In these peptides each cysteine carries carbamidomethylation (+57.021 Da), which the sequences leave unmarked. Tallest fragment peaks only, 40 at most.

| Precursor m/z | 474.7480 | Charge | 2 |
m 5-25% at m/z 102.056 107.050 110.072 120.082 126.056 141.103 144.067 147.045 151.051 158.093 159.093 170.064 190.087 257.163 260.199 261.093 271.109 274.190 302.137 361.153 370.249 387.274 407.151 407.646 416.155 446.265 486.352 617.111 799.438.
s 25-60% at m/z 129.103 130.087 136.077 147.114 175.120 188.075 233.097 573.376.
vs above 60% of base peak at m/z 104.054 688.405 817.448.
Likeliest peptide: MEDSVLVR, 0.99
Theoretical neutral mass: 947.4746 Da; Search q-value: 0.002; Source protein: T-complex protein 1 subunit epsilon (101743807, A0A8R1WPM8); Protein's organism: Bombyx mori; Precursor neutral mass: 947.481 Da; Residues whose order the peaks leave open: S4-V5
Fragment assignments: 102.056 E immonium, 104.054 M immonium, 158.093 y1-NH3, 175.120 y1, 233.097 a2, 257.163 y2-NH3, 261.093 b2, 274.190 y2, 302.137 internal DSV, 370.249 y3-NH3, 387.274 y3, 573.376 y5, 688.405 y6, 799.438 y7-H2O, 817.448 y7

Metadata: The sample was sourced from Bombyx mori. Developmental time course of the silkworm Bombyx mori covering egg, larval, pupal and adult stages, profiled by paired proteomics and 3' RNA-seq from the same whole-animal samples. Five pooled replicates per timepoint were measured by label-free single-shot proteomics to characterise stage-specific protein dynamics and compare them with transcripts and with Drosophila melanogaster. Conditions of this sample: material: whole animal; time: egg, freshly laid (white); stage: egg. The peptides result from digestion with trypsin. For these measurements the instrument was Orbitrap Exploris 480 and fragmentation was done by HCD.